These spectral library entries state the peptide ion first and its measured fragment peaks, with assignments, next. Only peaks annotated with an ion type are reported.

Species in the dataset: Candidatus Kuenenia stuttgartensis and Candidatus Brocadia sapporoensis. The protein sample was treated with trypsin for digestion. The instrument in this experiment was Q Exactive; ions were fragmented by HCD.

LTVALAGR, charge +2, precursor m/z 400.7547
72.082 41 immonium V
74.061 5 immonium T
86.097 100 immonium L/I
112.088 3 immonium R-NH3
143.118 5 int VA-CO
157.134 9 int AL-CO
158.093 3 y1-NH3
171.113 3 int VA
173.129 10 int TV-CO
175.120 15 y1
183.114 3 int TV-H2O
185.129 9 int AL
187.145 7 a2
197.130 6 b2-H2O
201.125 5 int TV
215.140 5 b2
416.263 9 y4
487.301 9 y5
586.371 7 y6
Confidence: 99%

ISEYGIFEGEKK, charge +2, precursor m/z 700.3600
102.056 15 immonium E
120.082 21 immonium F
129.103 100 y1-H2O
130.087 17 y1-NH3
136.076 45 immonium Y
147.113 27 y1
173.130 14 a2
183.114 11 b2-H2O
201.124 20 b2
275.209 11 y2
312.157 12 b3-H2O
461.273 7 y4
737.383 14 y6
907.475 13 y8
1286.626 7 y11
Confidence: 99%

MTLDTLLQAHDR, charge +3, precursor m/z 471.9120
101.072 29 immonium Q
104.054 92 immonium M
110.072 84 immonium H
175.120 100 y1
205.101 52 a2
215.086 20 b2-H2O
233.098 22 b2
290.149 19 y2
312.157 32 int TLD-H2O
330.167 38 int TLD
427.209 19 y3
498.244 44 y4
609.281 19 y5-NH3
626.302 53 y5
739.389 70 y6
852.473 23 y7
1068.541 21 y9
Confidence: 99%

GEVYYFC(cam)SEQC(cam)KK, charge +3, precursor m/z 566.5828
120.081 42 immonium F
129.103 18 y1-H2O
130.087 6 y1-NH3
133.044 6 immonium C(cam)
136.076 100 immonium Y
147.113 8 y1
159.077 44 a2
187.072 48 b2
235.145 23 int VY-CO
258.146 3 a3
263.140 13 int VY
275.209 4 y2
280.112 2 int FC(cam)-CO
283.145 20 int YF-CO
286.141 7 b3
289.136 7 int C(cam)K
299.140 39 int YY-CO
308.107 5 int FC(cam)
311.140 4 int YF
327.135 14 int YY
426.202 3 int VYY
435.240 10 y3
470.206 8 y7 2+
505.173 4 int C(cam)SEQ
543.741 15 y8 2+
546.277 4 y4-NH3
563.300 5 y4
625.273 7 y9 2+
692.342 5 y5
706.808 3 y10 2+
762.352 2 y6-NH3
779.374 18 y6
921.396 2 y7-H2O
922.384 3 y7-NH3
939.406 24 y7
1086.474 20 y8
1249.541 6 y9
Confidence: 99%

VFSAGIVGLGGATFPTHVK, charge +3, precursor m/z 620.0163
129.103 41 y1-H2O
130.087 25 y1-NH3
147.113 38 y1
216.099 27 int SAG
219.150 100 a2
228.135 33 int GLG
247.145 32 b2
285.158 15 int GLGG
316.168 13 b3-H2O
327.205 13 int GIVG
329.183 19 int SAGI
336.167 12 int PTH
383.240 18 y3
435.239 14 int PTHV
581.343 72 y5
728.410 20 y6
829.458 19 y7
957.523 15 y9
1014.540 47 y10
1184.647 30 y12
1283.720 15 y13
Confidence: 99%